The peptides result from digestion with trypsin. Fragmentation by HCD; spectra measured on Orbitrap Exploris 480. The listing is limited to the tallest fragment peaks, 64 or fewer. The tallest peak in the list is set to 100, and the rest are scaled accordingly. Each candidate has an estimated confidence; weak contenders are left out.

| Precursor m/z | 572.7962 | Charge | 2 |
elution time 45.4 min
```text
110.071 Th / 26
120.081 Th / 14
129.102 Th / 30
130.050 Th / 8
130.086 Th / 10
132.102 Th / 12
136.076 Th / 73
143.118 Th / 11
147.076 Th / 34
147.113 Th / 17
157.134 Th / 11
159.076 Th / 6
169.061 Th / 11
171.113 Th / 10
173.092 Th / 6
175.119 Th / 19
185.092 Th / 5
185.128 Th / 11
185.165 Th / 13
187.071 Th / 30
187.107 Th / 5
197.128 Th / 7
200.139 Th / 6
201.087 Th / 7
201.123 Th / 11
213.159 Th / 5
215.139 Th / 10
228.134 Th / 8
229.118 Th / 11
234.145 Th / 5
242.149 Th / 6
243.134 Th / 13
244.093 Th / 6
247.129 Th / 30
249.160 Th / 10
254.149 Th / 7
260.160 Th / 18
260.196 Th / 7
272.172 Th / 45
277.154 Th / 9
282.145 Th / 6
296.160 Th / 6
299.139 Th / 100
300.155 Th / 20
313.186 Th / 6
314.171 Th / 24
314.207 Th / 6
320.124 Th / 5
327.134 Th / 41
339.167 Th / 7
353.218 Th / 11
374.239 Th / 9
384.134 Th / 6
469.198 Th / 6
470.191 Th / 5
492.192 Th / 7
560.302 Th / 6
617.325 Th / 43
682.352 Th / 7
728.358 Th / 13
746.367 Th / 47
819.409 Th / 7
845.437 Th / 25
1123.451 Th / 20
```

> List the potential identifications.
{"EGLVEGGENIK": 0.99}

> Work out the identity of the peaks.
y1-H2O: 129.102
y1-NH3: 130.086
y1: 147.113
a2: 159.076
b2-H2O: 169.061
b2: 187.071
int. EGG: 244.093
y2: 260.196
b3-H2O: 282.145
b3: 300.155
y3: 374.239
y5: 560.302
y6: 617.325
y7-H2O: 728.358
y7: 746.367
y8: 845.437

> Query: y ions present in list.
y1, y2, y3, y5, y6, y7 and y8.

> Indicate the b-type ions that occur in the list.
b2 and b3.

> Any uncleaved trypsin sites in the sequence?
No missed cleavages.

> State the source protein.
ATP-dependent 6-phosphofructokinase, liver type (PFKL, A1A4J1), residues 56 to 66.